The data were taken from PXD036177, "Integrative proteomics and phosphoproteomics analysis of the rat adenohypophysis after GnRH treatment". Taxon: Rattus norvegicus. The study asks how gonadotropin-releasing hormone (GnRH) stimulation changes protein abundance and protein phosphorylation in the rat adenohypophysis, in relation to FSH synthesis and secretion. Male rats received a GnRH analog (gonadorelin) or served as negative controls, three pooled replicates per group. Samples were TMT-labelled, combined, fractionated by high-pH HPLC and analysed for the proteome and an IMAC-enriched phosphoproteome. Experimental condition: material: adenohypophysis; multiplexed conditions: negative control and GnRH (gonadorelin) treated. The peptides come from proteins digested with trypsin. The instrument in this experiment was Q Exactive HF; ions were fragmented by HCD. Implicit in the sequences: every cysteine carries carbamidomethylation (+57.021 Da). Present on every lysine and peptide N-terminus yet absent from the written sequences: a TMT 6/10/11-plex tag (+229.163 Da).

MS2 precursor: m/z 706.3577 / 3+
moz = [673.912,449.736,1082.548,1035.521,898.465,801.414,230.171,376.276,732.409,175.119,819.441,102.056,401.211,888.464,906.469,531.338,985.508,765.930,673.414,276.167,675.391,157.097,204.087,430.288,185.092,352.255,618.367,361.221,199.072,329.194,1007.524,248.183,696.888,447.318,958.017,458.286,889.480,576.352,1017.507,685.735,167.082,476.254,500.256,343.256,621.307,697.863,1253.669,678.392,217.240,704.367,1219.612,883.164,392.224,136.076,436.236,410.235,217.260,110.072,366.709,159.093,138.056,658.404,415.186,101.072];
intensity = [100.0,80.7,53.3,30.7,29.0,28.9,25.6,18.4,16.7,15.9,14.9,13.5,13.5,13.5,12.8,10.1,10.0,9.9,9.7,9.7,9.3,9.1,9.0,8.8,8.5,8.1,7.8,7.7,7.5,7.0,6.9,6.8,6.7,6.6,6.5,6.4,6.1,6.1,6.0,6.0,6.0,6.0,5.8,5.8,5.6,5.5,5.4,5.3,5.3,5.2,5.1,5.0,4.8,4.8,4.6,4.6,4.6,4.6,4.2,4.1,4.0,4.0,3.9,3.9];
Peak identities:
ion	m/z
y1 +R	175.119
y3 +VS	361.221
y4 +D	476.254
y6 +EV	704.367
y7 +P	801.414
y7++	401.211
y8 +P	898.465
y8++	449.736
y9 +S	985.508
y10 +P	1082.548
b2 +TV	430.288
b3 +T	531.338
b4 +S	618.367
b5 +G	675.391
b6 +G	732.409
b7 +S	819.441
b8 +S	906.469
b9 +E	1035.521
b11 +PS	1219.612
b8-H2O	888.464
b9-H2O	1017.507
a9	1007.524
internal PS-CO	157.097
internal PS-H2O	167.082
internal PS	185.092
Imm-E	102.056
whole tag	230.171
Putative peptide: TVTSGGSSEPSPPEVDVSR (99%)
Mods: only the fixed ones; Chemical formula: C85[13C]4H146N23[15N]O35; Intensity explained: 58%; Observed mass: 2116.051 Da